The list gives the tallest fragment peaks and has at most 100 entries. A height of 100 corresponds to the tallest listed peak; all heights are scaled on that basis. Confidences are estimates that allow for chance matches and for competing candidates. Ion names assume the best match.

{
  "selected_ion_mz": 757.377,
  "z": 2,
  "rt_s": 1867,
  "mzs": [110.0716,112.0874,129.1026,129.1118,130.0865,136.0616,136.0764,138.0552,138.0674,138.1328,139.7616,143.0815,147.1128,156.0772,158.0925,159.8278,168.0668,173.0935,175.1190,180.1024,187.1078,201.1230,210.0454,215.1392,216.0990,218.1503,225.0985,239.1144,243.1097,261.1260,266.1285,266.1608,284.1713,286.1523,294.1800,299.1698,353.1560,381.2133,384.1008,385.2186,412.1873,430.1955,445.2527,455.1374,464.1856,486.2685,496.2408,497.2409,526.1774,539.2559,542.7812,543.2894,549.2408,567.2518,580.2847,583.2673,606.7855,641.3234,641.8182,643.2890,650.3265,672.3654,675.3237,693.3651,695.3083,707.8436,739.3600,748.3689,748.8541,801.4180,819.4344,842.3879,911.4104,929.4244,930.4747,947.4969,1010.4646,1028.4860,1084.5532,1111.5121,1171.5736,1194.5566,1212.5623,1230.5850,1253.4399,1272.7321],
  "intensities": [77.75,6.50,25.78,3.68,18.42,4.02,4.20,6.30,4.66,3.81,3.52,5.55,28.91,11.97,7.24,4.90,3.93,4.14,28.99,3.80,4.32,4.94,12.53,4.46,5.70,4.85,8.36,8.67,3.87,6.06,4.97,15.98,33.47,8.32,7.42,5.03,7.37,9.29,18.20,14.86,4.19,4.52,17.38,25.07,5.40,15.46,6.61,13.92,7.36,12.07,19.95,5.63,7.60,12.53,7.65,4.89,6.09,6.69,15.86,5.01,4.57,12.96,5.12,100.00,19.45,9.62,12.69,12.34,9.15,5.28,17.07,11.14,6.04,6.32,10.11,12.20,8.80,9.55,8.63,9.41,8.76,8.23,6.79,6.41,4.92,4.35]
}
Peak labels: 147.11 [y1 +K], 284.17 [y2 +H], 385.22 [y3 +T], 486.27 [y4 +T], 672.37 [y6 +SV], 819.43 [y7 +F], 947.50 [y8 +Q], 1084.55 [y9 +H], 542.78 [y9++], 1171.57 [y10 +S], 650.33 [y11++ +Q], 707.84 [y12++ +D], 430.20 [b4], 567.25 [b5 +H], 695.31 [b6 +Q], 842.39 [b7 +F], 929.42 [b8 +S], 1028.49 [b9 +V], 1230.59 [b11 +TT], 129.10 [y1-H2O], 130.09 [y1-NH3], 266.16 [y2-H2O], 801.42 [y7-H2O], 930.47 [y8-NH3], 641.32 [y11-H2O++], 641.82 [y11-NH3++], 412.19 [b4-H2O], 549.24 [b5-H2O], 911.41 [b8-H2O], 1010.46 [b9-H2O], 1111.51 [b10-H2O], 1212.56 [b11-H2O], 606.79 [b11-H2O++], 675.32 [b12-H2O++], 187.11 [a2], 539.26 [a5], 748.37 [precursor-H2O++], 748.85 [precursor-NH3++], 201.12 [int(VT)], 216.10 [int(QS)], 225.10 [int(SH)], 239.11 [int(TH)], 353.16 [int(QSH)], 110.07 [imm. H]
First choice: VDQSHQFSVTTHK (confidence 0.99)
Modified residues: none
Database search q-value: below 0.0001
Protein: Endoplasmic reticulum-Golgi intermediate compartment protein 3 (ergi-3, Q93878)
Residues: 293-305
Measured neutral mass: 1512.739 Da
Order taken from the database: none

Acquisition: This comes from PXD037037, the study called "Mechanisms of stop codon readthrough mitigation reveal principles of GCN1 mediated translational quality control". Species listed for the study: Caenorhabditis elegans and Homo sapiens. Digestion: trypsin. Mass spectrometer: Q Exactive HF. Fragmentation method: HCD.